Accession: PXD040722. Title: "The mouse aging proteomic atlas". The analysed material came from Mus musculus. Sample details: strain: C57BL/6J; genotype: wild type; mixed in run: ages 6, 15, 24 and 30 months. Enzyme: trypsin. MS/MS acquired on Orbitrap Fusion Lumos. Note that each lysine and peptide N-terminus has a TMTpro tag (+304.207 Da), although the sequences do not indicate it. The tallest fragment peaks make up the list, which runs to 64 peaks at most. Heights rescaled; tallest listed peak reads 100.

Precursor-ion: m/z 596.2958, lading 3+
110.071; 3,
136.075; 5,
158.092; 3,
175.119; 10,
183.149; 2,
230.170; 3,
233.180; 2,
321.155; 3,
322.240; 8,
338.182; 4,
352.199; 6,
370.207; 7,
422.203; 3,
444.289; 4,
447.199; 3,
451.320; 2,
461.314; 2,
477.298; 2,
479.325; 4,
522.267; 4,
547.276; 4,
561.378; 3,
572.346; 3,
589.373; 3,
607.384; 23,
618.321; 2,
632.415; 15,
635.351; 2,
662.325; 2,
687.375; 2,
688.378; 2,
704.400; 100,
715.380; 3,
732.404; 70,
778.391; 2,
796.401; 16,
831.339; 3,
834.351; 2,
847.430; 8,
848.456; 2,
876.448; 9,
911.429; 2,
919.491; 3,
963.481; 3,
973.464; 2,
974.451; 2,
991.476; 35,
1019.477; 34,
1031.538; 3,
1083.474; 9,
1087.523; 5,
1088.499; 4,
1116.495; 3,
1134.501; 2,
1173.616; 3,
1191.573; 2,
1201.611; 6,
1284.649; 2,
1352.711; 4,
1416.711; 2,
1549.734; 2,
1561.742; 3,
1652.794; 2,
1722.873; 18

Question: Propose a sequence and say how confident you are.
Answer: RQN(+0.98)GDDPLM(+15.99)TYR 95%

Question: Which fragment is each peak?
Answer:
  136.075 immonium Y
  158.092 y1-NH3
  175.119 y1
  321.155 y2-NH3
  338.182 y2
  422.203 y3-NH3
  461.314 b1
  522.267 y4-CH4SO
  561.378 a2
  572.346 b2-NH3
  589.373 b2
  635.351 y5-CH4SO
  687.375 b3-NH3
  704.400 b3
  732.404 y6-CH4SO
  778.391 y6-H2O
  796.401 y6
  847.430 y7-CH4SO
  848.456 a5
  876.448 b5
  911.429 y7
  963.481 a6
  973.464 b6-H2O
  974.451 b6-NH3
  991.476 b6
  1019.477 y9-CH4SO
  1083.474 y9
  1134.501 y10-CH4SO
  1173.616 a8
  1201.611 b8
  1284.649 b9-CH4SO